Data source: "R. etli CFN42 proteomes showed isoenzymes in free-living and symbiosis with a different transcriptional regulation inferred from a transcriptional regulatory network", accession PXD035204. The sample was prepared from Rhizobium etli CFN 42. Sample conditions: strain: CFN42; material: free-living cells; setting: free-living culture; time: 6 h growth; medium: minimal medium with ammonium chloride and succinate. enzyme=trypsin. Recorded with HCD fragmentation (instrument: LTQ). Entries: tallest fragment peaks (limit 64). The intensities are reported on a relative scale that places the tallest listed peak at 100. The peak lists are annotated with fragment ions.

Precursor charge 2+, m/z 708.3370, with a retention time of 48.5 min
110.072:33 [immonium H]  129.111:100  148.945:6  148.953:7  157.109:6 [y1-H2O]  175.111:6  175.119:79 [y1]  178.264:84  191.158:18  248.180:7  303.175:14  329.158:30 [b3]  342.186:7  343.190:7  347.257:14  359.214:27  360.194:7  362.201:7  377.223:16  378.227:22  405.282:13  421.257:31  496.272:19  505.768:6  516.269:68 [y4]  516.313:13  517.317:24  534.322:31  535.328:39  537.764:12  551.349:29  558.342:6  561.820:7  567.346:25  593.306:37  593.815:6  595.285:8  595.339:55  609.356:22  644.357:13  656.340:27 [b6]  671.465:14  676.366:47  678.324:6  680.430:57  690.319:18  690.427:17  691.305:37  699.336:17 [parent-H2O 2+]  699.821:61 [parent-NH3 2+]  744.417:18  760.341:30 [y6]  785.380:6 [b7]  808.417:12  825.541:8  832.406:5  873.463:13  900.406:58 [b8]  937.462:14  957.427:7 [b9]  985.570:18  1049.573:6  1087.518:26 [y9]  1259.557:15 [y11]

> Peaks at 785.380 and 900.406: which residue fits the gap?
A difference of 115.026 is observed; it matches aspartate (D), residue mass 115.027.

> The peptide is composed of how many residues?
Residue count: 12.

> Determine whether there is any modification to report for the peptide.
Negative.

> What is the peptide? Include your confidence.
RGDLVDEDGHFR
ID confidence: 99%